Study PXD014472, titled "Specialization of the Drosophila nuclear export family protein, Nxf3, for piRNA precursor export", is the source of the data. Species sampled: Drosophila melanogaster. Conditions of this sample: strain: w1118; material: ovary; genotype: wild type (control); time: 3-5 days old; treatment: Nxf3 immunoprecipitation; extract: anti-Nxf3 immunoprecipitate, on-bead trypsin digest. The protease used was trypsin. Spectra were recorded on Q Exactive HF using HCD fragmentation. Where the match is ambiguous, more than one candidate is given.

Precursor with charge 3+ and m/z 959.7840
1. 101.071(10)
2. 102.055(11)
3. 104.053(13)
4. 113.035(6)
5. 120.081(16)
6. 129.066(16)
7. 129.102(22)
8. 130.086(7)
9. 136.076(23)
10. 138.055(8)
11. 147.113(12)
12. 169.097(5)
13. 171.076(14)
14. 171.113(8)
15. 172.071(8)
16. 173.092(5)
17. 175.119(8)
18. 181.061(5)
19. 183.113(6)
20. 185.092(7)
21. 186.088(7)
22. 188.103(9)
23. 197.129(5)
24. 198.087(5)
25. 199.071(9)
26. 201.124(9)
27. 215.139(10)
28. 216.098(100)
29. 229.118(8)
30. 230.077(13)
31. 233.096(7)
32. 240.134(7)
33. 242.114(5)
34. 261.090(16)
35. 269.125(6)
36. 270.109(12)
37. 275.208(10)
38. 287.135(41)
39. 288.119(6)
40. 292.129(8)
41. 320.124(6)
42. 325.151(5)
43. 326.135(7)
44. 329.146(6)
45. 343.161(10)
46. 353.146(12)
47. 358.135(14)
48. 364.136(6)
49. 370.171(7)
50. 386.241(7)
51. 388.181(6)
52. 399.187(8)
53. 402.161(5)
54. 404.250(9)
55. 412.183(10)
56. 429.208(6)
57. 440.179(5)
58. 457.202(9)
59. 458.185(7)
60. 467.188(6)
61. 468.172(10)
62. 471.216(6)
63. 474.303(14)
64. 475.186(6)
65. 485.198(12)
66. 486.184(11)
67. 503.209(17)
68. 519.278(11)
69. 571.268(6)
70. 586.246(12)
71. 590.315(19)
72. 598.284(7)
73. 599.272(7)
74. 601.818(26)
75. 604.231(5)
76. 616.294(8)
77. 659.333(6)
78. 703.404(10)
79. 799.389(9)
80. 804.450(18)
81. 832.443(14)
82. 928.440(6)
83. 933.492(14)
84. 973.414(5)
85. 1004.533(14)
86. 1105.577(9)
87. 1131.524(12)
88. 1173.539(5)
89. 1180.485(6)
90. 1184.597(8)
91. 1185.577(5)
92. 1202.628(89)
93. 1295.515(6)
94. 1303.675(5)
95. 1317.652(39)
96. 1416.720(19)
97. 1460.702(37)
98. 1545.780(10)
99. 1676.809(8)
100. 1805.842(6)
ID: TNATDIGANDVEMEVDPTAETLADEKK [almost certain, 99%]
Modifications: none; Chemical formula: C118H193N31O50S; Calculated monoisotopic mass: 2876.3233 Da; Precursor error: +2.4 ppm; Explained intensity: 70%; Cleavages seen: 22 of 26; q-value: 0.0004; Protein: Probable 26S proteasome non-ATPase regulatory subunit 3 (Rpn3, P25161); Position in protein: 2-28; Protein's organism: Drosophila melanogaster; Precursor neutral mass: 2876.330 Da
Marked peaks: 216.098 [b2], 1202.628 [y11], 287.135 [b3], 1317.652 [y12], 601.818 [y11(2+)], 129.102 [y1-H2O], 1416.720 [y13], 590.315 [y5], 804.450 [y7], 503.209 [b5], 129.066 [GA internal], 261.090 [EM internal], 358.135 [GAND internal], 1004.533 [y9], 933.492 [y8], 104.053 [imm M], 230.077 [ND internal], 485.198 [b5-H2O], 1131.524 [y21(2+)], 270.109 [b3-NH3], 147.113 [y1], 102.055 [imm E], 486.184 [b5-NH3], 519.278 [y4], 101.071 [GA-CO internal], 703.404 [y6], 275.208 [y2], 215.139 [TL internal], 1545.780 [y14], 404.250 [y3], 1105.577 [y10], 199.071 [b2-NH3], 201.124 [DI-CO internal], 188.103 [a2], 171.113 [IG internal], 1676.809 [y15], 616.294 [b6], 399.187 [PTAE internal], 229.118 [DI internal], 598.284 [b6-H2O], 233.096 [EM-CO internal], 370.171 [b4-H2O], 130.086 [y1-NH3], 599.272 [b6-NH3], 186.088 [NA internal], 458.185 [NDVE internal], 386.241 [y3-H2O], 659.333 [y12(2+)], 288.119 [ATD internal], 388.181 [b4], 269.125 [b3-H2O], 1805.842 [y16], 329.146 [NDV internal], 475.186 [DVEM internal], 402.161 [NATD internal], 173.092 [AT internal], 973.414 [b10], 198.087 [b2-H2O], 197.129 [TL-H2O internal]